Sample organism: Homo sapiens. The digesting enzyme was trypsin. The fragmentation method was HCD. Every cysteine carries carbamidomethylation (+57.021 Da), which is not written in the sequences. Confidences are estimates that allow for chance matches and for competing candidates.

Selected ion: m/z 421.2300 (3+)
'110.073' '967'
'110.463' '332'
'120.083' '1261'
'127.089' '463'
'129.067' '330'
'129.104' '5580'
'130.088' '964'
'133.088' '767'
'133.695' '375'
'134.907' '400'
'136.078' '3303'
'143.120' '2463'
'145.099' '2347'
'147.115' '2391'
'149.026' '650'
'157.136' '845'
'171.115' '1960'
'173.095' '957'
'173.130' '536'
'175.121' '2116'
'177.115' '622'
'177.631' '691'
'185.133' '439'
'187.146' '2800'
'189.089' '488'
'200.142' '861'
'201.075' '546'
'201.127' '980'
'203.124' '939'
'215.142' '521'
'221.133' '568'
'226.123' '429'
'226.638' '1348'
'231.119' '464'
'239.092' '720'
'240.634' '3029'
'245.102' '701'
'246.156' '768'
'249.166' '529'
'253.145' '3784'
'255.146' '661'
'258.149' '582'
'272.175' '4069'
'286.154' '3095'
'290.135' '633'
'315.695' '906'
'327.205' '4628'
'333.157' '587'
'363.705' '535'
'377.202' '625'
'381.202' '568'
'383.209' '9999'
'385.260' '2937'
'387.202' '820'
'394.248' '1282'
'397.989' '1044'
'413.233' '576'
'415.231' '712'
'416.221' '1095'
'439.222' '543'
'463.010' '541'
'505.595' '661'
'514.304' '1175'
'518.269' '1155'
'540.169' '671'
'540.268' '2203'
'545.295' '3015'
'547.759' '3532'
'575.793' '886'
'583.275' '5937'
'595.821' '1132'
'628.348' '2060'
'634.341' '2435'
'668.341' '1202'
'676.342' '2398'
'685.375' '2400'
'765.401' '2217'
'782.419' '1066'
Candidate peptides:
* REPPPGNELPR	0.99
Mods: none
Calculated monoisotopic mass: 1260.6575 Da
Error: +8.5 ppm
Intensity explained: 32%
Backbone bonds with an ion: 9 of 10
From protein: Erythroferrone (ERFE, Q4G0M1)
Location: 42-52
Observed mass: 1260.668 Da
Order not fixed by the main ion series: R1-E2
Fragment ions:
mz,ion
383.209,b3
272.175,y2
286.154,b2
240.634,b4++
385.260,y3
634.341,b6
685.375,y6
765.401,y7-NH3
175.121,y1
628.348,y5
668.341,y6-NH3
514.304,y4
782.419,y7
415.231,precursor-H2O+++
255.146,y2-NH3